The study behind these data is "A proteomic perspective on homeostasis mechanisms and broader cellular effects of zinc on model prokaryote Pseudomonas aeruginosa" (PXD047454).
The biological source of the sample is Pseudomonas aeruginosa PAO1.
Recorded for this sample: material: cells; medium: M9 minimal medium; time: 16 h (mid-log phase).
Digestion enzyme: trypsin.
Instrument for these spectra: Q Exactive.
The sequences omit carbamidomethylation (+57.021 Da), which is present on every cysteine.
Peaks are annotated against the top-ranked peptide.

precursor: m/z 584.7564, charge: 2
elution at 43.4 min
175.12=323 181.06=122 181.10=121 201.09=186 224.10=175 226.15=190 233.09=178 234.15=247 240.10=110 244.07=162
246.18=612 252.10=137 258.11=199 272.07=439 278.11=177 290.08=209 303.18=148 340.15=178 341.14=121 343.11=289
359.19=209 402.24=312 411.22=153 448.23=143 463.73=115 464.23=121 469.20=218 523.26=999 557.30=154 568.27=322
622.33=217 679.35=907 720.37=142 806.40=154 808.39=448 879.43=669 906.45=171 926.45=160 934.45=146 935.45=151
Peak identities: 175.12 is y1, 523.26 is y5, 622.33 is y6, 679.35 is y7, 808.39 is y8, 879.43 is y9, 290.08 is b2, 448.23 is y4-H2O, 272.07 is b2-H2O, 343.11 is b3-H2O, 201.09 is int AE, 240.10 is int AEG-H2O, 258.11 is int AEG, 278.11 is int GGY
Proposed peptide: ECAEGVGGYAR, probability 99%
PTMs: only the fixed ones; Chemical formula: C47H73N15O18S; Share of listed intensity explained: 52%; Cleavages seen: 6 of 10; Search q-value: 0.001; Protein: NAD(P) transhydrogenase subunit alpha part 1 (pntAA, Q14T74); Protein positions: 222-232; Taxon: Pseudomonas aeruginosa; Precursor neutral mass: 1167.498 Da